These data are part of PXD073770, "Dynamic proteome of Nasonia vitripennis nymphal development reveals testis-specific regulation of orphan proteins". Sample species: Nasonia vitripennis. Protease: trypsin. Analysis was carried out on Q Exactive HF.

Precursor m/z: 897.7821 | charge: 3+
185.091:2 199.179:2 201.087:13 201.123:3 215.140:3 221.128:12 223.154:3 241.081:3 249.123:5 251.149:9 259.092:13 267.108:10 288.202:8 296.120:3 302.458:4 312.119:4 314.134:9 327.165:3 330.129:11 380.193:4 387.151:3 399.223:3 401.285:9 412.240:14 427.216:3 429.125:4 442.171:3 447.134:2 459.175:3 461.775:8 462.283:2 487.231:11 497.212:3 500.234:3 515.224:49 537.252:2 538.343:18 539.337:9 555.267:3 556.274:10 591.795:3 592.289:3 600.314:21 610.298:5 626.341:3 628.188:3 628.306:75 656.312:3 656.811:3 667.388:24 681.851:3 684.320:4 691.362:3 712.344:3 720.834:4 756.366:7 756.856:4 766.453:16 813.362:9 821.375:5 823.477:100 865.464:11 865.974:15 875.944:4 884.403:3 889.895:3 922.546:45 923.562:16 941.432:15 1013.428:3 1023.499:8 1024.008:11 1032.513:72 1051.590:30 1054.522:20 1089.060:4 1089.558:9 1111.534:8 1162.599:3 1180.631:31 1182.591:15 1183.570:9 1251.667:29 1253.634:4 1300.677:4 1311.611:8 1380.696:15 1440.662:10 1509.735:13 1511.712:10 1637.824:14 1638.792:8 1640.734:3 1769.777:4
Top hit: TFEHIPSEIGAEEAEEVGVEHLLR
ID confidence: 99%
Other contenders: n/a
Modified residues: none
Molecular formula: C118H183N31O41
Calculated mass: 2690.3188 Da
Precursor error: +2.1 ppm
Share of listed intensity explained: 85%
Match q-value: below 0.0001
Protein: 26S proteasome non-ATPase regulatory subunit 7 (100114199, A0A7M7H5H6)
Position in protein: 157-180
Stretches of unproven order: T1-F2, E3-H4, P6-E8, L23-R24
Identified fragments: {"288.202": "y2", "401.285": "y3", "538.343": "y4", "667.388": "y5", "766.453": "y6", "823.477": "y7", "412.240": "y7^2+", "922.546": "y8", "461.775": "y8^2+", "1051.590": "y9", "1180.631": "y10", "1251.667": "y11", "626.341": "y11^2+", "1380.696": "y12", "1509.735": "y13", "1637.824": "y15", "875.944": "y16^2+", "1032.513": "y19^2+", "1089.060": "y20^2+", "249.123": "b2", "515.224": "b4", "628.306": "b5", "941.432": "b8", "1054.522": "b9", "1111.534": "b10", "556.274": "b10^2+", "1182.591": "b11", "591.795": "b11^2+", "1311.611": "b12", "656.312": "b12^2+", "1440.662": "b13", "720.834": "b13^2+", "1511.712": "b14", "756.366": "b14^2+", "1640.734": "b15", "1769.777": "b16", "1162.599": "y10-H2O", "681.851": "y12-H2O^2+", "1023.499": "y19-H2O^2+", "1024.008": "y19-NH3^2+", "497.212": "b4-H2O", "610.298": "b5-H2O", "221.128": "a2", "487.231": "a4", "600.314": "a5", "185.091": "internal PS", "201.087": "internal AE", "223.154": "internal HI-CO", "241.081": "internal EE-H2O", "251.149": "internal HI", "259.092": "internal EE", "267.108": "internal EH", "312.119": "internal AEE-H2O", "314.134": "internal PSE", "330.129": "internal AEE", "380.193": "internal EHI", "387.151": "internal GAEE", "427.216": "internal IPSE", "459.175": "internal EEAE", "656.811": "b12^2+ M+1", "1089.558": "y20^2+ M+1"}